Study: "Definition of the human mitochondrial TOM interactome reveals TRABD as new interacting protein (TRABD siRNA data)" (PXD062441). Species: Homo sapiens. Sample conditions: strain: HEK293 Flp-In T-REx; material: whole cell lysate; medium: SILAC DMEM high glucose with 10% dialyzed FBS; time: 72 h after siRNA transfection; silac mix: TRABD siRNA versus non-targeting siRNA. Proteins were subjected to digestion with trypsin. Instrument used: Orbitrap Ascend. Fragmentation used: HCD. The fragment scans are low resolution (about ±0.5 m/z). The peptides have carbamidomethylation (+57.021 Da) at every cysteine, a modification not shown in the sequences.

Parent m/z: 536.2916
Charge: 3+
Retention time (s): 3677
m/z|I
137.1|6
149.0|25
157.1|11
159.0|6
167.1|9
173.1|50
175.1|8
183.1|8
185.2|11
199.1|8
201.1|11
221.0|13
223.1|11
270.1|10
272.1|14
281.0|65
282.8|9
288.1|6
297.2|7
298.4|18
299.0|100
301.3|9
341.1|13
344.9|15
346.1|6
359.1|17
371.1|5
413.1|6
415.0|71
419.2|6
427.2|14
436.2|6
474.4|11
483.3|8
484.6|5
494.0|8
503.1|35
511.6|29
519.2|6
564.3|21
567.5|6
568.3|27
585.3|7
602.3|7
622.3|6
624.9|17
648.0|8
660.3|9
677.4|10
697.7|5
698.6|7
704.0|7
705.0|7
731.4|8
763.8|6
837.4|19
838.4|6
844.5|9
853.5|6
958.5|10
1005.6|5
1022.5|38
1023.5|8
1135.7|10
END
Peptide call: SLSALIGQCIHIER(+10.01)
Confidence in the match: very high
Calculated mass: 1605.8536 Da
Taxon: Homo sapiens
Order not fixed by the main ion series: S1-L2, I12-E13
Peak assignments: 167.1 y1-18, 173.1 a2, 183.1 b2-18, 185.2 y1, 201.1 b2, 270.1 b3-18, 282.8 y4^2, 288.1 b3, 341.1 b4-18, 359.1 b4, 419.2 y6^2, 427.2 y3, 474.4 y7-18^2, 483.3 y7^2, 511.6 y8^2, 564.3 y4, 568.3 y9^2, 585.3 b6, 624.9 y10^2, 660.3 y11^2 or y5-17, 677.4 y5, 704.0 y12^2, 837.4 y6, 838.4 y6 M+1, 1022.5 y8, 1023.5 y8 M+1, 1135.7 y9